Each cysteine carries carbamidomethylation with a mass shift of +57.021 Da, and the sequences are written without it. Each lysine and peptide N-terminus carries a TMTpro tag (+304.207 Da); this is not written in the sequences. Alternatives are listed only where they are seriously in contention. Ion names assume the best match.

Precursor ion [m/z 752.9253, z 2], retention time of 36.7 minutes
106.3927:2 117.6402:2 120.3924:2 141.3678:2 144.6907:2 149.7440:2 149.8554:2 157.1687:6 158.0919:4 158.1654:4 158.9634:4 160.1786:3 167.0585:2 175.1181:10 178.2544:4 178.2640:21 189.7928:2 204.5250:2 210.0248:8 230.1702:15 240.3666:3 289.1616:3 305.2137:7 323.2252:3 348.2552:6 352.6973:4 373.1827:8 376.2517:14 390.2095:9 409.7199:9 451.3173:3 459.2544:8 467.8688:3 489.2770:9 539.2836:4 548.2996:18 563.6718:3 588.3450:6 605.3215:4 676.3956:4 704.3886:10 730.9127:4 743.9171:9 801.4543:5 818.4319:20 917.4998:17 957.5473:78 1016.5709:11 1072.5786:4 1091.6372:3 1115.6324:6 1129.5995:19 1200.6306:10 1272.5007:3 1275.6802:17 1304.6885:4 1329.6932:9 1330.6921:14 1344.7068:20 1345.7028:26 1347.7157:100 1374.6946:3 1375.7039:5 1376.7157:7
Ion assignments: 175.1181 (y_1 +R), 289.1616 (y_3 +GG), 390.2095 (y_4 +T), 489.2770 (y_5 +V), 588.3450 (y_6 +V), 801.4543 (y_8 +NV), 957.5473 (y_10 +GV), 1072.5786 (y_11 +D), 1129.5995 (y_12 +G), 376.2517 (b_1 +A), 548.2996 (b_3 +GD), 605.3215 (b_4 +G), 704.3886 (b_5 +V), 818.4319 (b_6 +N), 917.4998 (b_7 +V), 1016.5709 (b_8 +V), 1115.6324 (b_9 +V), 158.0919 (y_1-NH3), 373.1827 (y_4-NH3), 348.2552 (a_1), 676.3956 (a_5), 743.9171 (parent-H2O++), 305.2137 (cleaved tag)
Match: AGDGVNVVVTGGR
ID confidence: 99%
Other candidates: none
Modifications: only the fixed ones
Monoisotopic mass: 1503.8330 Da
Error: +2.0 ppm
From protein: EMILIN-2 (Emilin2, Q8K482)
Protein positions: 1037-1049
Taxon: Mus musculus
Order taken from the database: none

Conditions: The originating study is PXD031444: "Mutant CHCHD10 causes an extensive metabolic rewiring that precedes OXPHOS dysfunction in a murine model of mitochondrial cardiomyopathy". Taxon: Mus musculus. Conditions of this sample: material: heart. The digesting enzyme was trypsin. Spectra were recorded on Orbitrap Fusion Lumos using HCD fragmentation.